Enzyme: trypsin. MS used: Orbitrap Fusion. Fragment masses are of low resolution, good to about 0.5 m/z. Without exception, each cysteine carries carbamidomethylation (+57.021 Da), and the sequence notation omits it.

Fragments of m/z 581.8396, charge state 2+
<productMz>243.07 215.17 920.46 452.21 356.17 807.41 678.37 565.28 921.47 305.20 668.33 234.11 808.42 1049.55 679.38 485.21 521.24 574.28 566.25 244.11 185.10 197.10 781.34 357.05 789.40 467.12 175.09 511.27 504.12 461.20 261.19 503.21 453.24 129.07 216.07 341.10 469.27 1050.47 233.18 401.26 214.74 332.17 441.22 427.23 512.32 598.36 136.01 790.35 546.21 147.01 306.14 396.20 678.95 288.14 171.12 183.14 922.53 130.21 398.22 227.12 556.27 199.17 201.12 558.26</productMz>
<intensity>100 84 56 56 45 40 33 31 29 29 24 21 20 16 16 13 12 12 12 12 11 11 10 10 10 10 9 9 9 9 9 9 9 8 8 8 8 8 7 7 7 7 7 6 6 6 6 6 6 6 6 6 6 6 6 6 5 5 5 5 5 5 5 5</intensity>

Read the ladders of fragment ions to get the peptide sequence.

The precursor m/z of 581.8396 at charge 2+ translates to a neutral mass of 1161.665 Da.

Start at 19.018 (water plus a proton) and follow the y series from the C-terminus:
y1 147.01: +127.99 = K/Q
y2 234.11: +87.10 = S
y3 305.20: +71.09 = A
y4 452.21: +147.01 = F
y5 565.28: +113.07 = L/I
y6 678.37: +113.09 = L/I
y7 807.41: +129.04 = E
y8 920.46: +113.05 = L/I
y9 1049.55: +129.09 = E
From the final y ion to the full peptide (MH+): 113.12 = L/I

From a start of one proton (1.007), the b ions read from the N-terminal end:
b2 243.07: +242.06 = a gap consistent with E + L/I, or K/Q + N
b3 356.17: +113.10 = L/I
b4 485.21: +129.04 = E
b5 598.36: +113.15 = L/I

With a calculated mass of 1161.665 Da, LELELLFASK is the matched peptide. The masses do not tell L from I or K from Q, so that choice is not read from the ladders.

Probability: 0.99
Matched peaks:
- y1-H2O, 129.07
- y1, 147.01
- a2, 215.17
- y2, 234.11
- b2, 243.07
- y3-NH3, 288.14
- y3, 305.20
- b3, 356.17
- b3 isotope, 357.05
- y4, 452.21
- y4 isotope, 453.24
- y8(2+), 461.20
- b4-H2O, 467.12
- b4, 485.21
- y5, 565.28
- y5 isotope, 566.25
- b5, 598.36
- y6, 678.37
- y7-H2O, 789.40
- y7, 807.41
- y7 isotope, 808.42
- y8, 920.46
- y8 isotope, 921.47
- y9, 1049.55
- y9 isotope, 1050.47